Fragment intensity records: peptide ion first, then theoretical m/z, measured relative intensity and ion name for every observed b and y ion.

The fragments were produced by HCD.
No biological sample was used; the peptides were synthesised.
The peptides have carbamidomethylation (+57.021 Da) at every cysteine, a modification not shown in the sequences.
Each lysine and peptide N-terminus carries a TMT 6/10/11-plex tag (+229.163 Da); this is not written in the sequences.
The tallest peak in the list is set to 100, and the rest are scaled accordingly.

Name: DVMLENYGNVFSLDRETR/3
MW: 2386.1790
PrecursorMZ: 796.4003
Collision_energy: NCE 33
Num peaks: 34
175.119 22 y1
276.167 85 y2
281.159 100 y4^2
338.672 2 y5^2
345.197 20 b1
395.214 2 y6^2
405.209 5 y3
438.730 3 y7^2
444.266 12 b2
512.265 4 y8^2
561.310 7 y4
561.799 3 y9^2
575.306 21 b3
618.820 2 y10^2
647.331 5 y11^2
688.390 18 b4
728.863 4 y12^2
785.884 24 y13^2
789.421 3 y6
817.433 26 b5
850.405 9 y14^2
906.947 7 y15^2
931.476 20 b6
972.468 10 y16^2
991.996 8 b15^2
1022.002 16 y17^2
1023.522 3 y8
1056.517 40 b16^2
1094.539 6 b7
1107.041 9 b17^2
1151.560 3 b8
1265.603 5 b9
1364.672 2 b10
1826.883 2 b14

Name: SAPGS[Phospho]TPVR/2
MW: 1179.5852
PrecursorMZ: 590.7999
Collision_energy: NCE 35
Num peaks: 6
175.119 7 y1
317.202 3 b1
371.240 2 y3
388.239 5 b2
472.288 3 y4
542.314 100 b4

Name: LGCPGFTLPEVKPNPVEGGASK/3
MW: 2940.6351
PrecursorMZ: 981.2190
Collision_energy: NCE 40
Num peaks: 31
343.254 56 b1
376.276 54 y1
400.276 54 b2
463.308 42 y2
487.279 3 y8^2
534.345 17 y3
560.306 100 b3
591.366 26 y4
648.388 81 y5
657.359 3 b4
714.381 35 b5
771.456 10 y11^2
777.430 60 y6
820.990 5 y12^2
861.449 41 b6
876.499 12 y7
879.505 18 b12^2
934.038 10 y14^2
962.497 54 b7
973.552 78 y8
985.053 8 b14^2
1033.579 3 b15^2
1075.581 39 b8
1087.594 10 y9
1172.634 2 b9
1184.647 52 y10
1191.675 2 y19^2
1301.676 14 b10
1400.745 9 b11
1541.905 2 y11
1867.069 2 y14

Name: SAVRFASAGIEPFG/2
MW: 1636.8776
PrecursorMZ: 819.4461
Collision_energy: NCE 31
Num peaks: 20
223.108 21 y2
317.202 2 b1
320.160 72 y3
388.239 2 b2
449.203 5 y4
474.777 1 b7^2
487.308 2 b3
510.295 2 b8^2
538.806 6 b9^2
595.348 14 b10^2
643.409 1 b4
659.869 100 b11^2
708.396 23 b12^2
781.930 19 b13^2
861.514 2 b6
1019.584 1 b8
1076.605 3 b9
1189.689 9 b10
1318.732 33 b11
1321.690 1 y13

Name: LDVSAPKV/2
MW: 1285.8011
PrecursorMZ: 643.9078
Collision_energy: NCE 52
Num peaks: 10
343.254 18 b1
415.271 4 y6^2
458.281 100 b2
475.344 7 y2
557.350 17 b3
572.397 22 y3
643.434 3 y4
644.382 20 b4
715.419 3 b5
730.466 2 y5

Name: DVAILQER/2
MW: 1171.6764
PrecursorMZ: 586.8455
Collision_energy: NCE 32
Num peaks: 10
175.119 83 y1
345.197 50 b1
444.266 33 b2
515.303 50 b3
628.387 100 b4
729.425 33 y6
741.471 67 b5
828.494 50 y7
869.529 33 b6
998.572 33 b7

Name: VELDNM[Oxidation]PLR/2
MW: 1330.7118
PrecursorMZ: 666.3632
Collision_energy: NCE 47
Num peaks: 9
175.119 86 y1
288.203 4 y2
329.239 44 b1
381.184 1 y6^2
385.256 33 y3
458.281 71 b2
571.365 22 b3
686.392 100 b4
800.435 49 b5

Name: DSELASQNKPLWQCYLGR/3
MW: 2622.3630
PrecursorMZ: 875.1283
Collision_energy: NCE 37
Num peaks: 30
175.119 32 y1
232.140 14 y2
345.197 36 b1
432.229 14 b2
508.288 14 y4
561.272 50 b3
668.318 18 y5
674.356 41 b4
716.396 91 b9^2
745.393 41 b5
764.922 9 b10^2
775.429 18 y10^2
796.377 23 y6
821.464 32 b11^2
832.425 32 b6
896.480 9 y12^2
914.504 18 b12^2
939.996 14 y13^2
960.484 14 b7
975.515 14 y14^2
978.533 18 b13^2
982.456 27 y7
1032.057 14 y15^2
1058.548 9 b14^2
1074.526 18 b8
1095.540 9 y8
1096.578 9 y16^2
1140.080 27 b15^2
1192.593 100 y9
1225.133 18 b17^2

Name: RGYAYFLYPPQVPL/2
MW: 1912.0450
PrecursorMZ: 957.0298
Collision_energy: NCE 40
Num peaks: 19
229.155 100 y2
328.223 4 y3
386.271 10 b1
550.808 41 b7^2
553.334 1 y5
606.356 2 b3
632.340 24 b8^2
650.387 11 y6
677.393 6 b4
680.866 7 b9^2
813.451 2 y7
840.457 16 b5
987.525 32 b6
1073.603 13 y9
1100.609 31 b7
1236.666 28 y10
1263.672 21 b8
1360.725 1 b9
1585.836 3 b11

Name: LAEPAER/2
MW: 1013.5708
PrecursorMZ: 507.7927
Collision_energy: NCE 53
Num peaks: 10
175.119 100 y1
304.162 5 y2
343.254 45 b1
375.199 2 y3
414.291 40 b2
472.251 30 y4
543.334 40 b3
640.387 4 b4
672.331 3 y6
711.424 1 b5

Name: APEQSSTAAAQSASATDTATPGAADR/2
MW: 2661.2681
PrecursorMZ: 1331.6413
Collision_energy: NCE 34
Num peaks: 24
175.119 58 y1
301.207 82 b1
527.303 21 b3
586.294 79 y6
655.361 22 b4
687.342 16 y7
742.393 12 b5
829.425 13 b6
859.427 100 y9
930.473 18 b7
1001.510 23 b8
1072.547 35 b9
1075.501 12 y11
1143.584 19 b10
1146.539 13 y12
1181.541 18 y25^2
1233.571 19 y13
1271.643 17 b11
1304.608 15 y14
1391.640 11 y15
1519.698 14 y16
1587.781 8 b15
1590.735 20 y17
1803.856 11 b17

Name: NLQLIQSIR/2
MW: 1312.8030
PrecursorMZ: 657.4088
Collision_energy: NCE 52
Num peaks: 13
175.119 53 y1
288.203 7 y2
344.213 81 b1
375.235 5 y3
457.297 58 b2
503.294 4 y4
585.356 100 b3
616.378 4 y5
698.440 27 b4
729.462 3 y6
811.524 4 b5
857.520 2 y7
970.604 1 y8

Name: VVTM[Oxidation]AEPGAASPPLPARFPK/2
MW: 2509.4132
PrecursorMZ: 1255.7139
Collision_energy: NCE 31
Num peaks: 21
329.239 34 b1
376.276 9 y1
428.307 40 b2
473.328 10 y2
529.355 27 b3
676.390 16 b4
747.427 19 b5
817.983 45 y14^2
876.470 100 b6
944.588 28 y6
973.523 9 b7
1019.553 10 b18^2
1091.598 13 y19^2
1101.581 12 b9
1172.618 16 b10
1251.777 67 y9
1259.650 27 b11
1338.810 25 y10
1409.847 12 y11
1566.840 11 b14
1634.958 77 y14

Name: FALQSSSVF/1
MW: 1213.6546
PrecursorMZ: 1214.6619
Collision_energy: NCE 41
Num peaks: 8
265.155 2 y2
377.239 95 b1
448.276 100 b2
561.360 38 b3
689.418 26 b4
776.450 12 b5
863.482 5 b6
950.514 2 b7